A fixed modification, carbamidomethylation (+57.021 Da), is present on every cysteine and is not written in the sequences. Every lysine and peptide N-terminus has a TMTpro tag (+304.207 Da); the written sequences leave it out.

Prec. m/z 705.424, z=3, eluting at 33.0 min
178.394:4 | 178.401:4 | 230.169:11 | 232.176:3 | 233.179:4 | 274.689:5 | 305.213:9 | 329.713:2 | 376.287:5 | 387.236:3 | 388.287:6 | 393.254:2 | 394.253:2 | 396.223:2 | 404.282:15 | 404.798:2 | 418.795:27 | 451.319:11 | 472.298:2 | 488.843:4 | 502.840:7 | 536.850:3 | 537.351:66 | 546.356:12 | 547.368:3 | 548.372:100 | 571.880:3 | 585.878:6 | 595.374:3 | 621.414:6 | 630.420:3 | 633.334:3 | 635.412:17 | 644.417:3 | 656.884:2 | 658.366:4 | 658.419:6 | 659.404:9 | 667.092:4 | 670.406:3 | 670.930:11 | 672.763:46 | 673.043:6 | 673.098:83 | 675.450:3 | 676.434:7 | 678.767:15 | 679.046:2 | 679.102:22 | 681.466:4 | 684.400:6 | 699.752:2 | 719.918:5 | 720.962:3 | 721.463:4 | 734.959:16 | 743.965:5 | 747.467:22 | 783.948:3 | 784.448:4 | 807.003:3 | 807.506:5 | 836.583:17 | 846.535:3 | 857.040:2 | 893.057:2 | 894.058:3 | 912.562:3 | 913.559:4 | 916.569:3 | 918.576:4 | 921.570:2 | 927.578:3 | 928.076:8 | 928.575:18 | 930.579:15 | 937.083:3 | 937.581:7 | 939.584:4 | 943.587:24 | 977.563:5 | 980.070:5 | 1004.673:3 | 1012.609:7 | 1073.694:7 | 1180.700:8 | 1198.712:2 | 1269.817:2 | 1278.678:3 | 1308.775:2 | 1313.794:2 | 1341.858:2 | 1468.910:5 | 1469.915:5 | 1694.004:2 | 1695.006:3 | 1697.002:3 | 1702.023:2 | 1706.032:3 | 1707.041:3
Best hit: VKPAS[Phospho]PVAQPK
ID confidence: 0.99
Calculated monoisotopic mass: 2113.2482 Da
Matched intensity: 67%
Bond coverage: 9 of 10
Protein's organism: Homo sapiens
Residues the ladder does not order: P3-A4
What each peak is: y_2²⁺ at 274.689; tag ion at 305.213; a_1 at 376.287; int. PVAQ at 396.223; b_1 at 404.282; b_2²⁺ at 418.795; y_1 at 451.319; y_6²⁺ at 472.298; b_4²⁺ at 502.840; b_5-H3PO4²⁺ at 537.351; y_2 at 548.372; b_6-H3PO4²⁺ at 585.878; b_7-H3PO4²⁺ at 635.412; y_3-H2O at 658.419; y_3-NH3 at 659.404; b_8-H3PO4²⁺ at 670.930; p-H3PO4³⁺ at 672.763; p-H3PO4³⁺ isotope at 673.098; y_3 at 676.434; b_7²⁺ at 684.400; p-NH3³⁺ at 699.752; b_8²⁺ at 719.918; b_9-H3PO4²⁺ at 734.959; y_4 at 747.467; b_9²⁺ at 783.948; b_9²⁺ isotope at 784.448; y_10-H3PO4²⁺ at 807.003; y_10-H3PO4²⁺ isotope at 807.506; b_2 at 836.583; y_5 at 846.535; y_6 at 943.587; b_4 at 1004.673; y_7-H3PO4 at 1012.609; b_5-H3PO4 at 1073.694; y_9-H3PO4 at 1180.700; b_7-H3PO4 at 1269.817; y_9 at 1278.678; b_9-H3PO4 at 1468.910; b_9-H3PO4 isotope at 1469.915

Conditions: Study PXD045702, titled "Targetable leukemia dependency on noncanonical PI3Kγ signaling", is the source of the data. The sample originates from Homo sapiens. The sample: extract: phosphopeptide enrichment (Fe-NTA). Protease: trypsin. Fragment spectra were generated by HCD and measured on Orbitrap Fusion Lumos.